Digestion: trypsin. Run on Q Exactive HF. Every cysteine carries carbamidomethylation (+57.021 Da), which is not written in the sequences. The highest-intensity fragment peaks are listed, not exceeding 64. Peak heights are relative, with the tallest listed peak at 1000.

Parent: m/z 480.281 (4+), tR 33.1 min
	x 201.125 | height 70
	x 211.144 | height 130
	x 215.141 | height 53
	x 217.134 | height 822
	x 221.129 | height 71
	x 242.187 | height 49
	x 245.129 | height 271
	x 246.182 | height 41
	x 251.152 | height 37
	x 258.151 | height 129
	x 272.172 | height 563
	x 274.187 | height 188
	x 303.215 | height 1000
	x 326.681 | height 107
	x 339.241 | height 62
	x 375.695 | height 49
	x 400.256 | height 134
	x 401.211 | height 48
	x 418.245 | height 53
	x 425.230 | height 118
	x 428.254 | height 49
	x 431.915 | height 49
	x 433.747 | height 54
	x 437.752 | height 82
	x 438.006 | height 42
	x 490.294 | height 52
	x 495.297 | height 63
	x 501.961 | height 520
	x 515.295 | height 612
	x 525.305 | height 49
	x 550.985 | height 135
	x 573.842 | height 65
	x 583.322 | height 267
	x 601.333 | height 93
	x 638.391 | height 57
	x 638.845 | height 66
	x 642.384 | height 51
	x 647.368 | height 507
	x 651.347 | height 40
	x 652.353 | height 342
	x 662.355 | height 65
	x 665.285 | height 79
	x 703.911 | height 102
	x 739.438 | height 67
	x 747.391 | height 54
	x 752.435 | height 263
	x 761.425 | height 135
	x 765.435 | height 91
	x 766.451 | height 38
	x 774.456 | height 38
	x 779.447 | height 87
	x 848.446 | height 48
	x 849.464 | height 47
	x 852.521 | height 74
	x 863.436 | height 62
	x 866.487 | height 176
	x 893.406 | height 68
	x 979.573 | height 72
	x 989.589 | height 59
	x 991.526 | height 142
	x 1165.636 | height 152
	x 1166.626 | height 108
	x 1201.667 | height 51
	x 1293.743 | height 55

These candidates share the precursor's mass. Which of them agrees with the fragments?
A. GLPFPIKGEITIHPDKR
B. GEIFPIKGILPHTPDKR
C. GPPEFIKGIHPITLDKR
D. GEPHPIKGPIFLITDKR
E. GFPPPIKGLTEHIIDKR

A.

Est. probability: 99%
Annotation:
m/z 211.144: internal-LP
m/z 215.141: internal-IT
m/z 217.134: internal-PF-28
m/z 242.187: internal-IK
m/z 245.129: internal-PF
m/z 251.152: internal-IH
m/z 258.151: y4^2
m/z 303.215: y2
m/z 326.681: y5^2
m/z 339.241: internal-PIK
m/z 401.211: y3-17
m/z 418.245: y3
m/z 425.230: y7-17^2
m/z 428.254: internal-IKGE
m/z 431.915: y11^3
m/z 433.747: y7^2
m/z 437.752: y15^4
m/z 438.006: y15^4 iso1
m/z 490.294: y8^2
m/z 501.961: y13^3
m/z 515.295: y4
m/z 525.305: internal-PIKGE
m/z 550.985: y14^3
m/z 583.322: y10^2
m/z 638.391: internal-PIKGEI
m/z 647.368: y11^2
m/z 652.353: y5
m/z 703.911: y12^2
m/z 752.435: y13^2
m/z 765.435: y6
m/z 849.464: y7-17
m/z 866.487: y7
m/z 979.573: y8
m/z 1165.636: y10
m/z 1293.743: y11